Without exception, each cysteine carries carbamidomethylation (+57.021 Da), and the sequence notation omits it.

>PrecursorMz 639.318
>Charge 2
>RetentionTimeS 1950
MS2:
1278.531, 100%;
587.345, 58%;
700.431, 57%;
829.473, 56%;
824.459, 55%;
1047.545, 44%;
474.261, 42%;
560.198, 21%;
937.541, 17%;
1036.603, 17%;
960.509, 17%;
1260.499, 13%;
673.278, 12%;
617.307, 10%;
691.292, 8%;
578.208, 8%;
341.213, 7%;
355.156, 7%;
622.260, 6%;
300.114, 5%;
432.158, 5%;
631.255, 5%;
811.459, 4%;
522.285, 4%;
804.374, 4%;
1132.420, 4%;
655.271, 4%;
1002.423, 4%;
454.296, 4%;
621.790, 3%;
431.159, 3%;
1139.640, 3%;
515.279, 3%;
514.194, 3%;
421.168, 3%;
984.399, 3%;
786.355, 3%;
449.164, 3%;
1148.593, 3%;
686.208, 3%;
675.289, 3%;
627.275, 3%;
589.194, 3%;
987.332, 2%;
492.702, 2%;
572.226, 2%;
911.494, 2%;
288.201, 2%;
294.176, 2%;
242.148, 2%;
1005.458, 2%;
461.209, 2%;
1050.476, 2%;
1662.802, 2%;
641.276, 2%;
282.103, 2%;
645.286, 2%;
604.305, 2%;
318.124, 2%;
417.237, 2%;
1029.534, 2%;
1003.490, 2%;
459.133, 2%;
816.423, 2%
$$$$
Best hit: ETSMEILGELR
How sure: confident, 99%
Molecular formula: C53H92N14O20S
Theoretical neutral mass: 1276.6333 Da
Bond coverage: 9 of 10
Measured neutral mass: 1276.621 Da
Residues the ladder does not order: L10-R11
Peak labels: 587.345 = y5, 700.431 = y6, 829.473 = y7, 1047.545 = y9, 474.261 = y4, 560.198 = b5-H2O, 960.509 = y8, 673.278 = b6-H2O, 691.292 = b6, 578.208 = b5, 300.114 = b3-H2O, 811.459 = y7-H2O, 804.374 = b7, 431.159 = b4-H2O, 786.355 = b7-H2O, 449.164 = b4, 1148.593 = y10, 288.201 = y2, 294.176 = y5²⁺, 318.124 = b3, 417.237 = y3, 1029.534 = y9-H2O

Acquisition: Species sampled: Periconia digitata. Sample conditions: strain: Y3 (CNCM I-4278); material: mycelium. Digestion: trypsin. Instrument used: timsTOF Pro.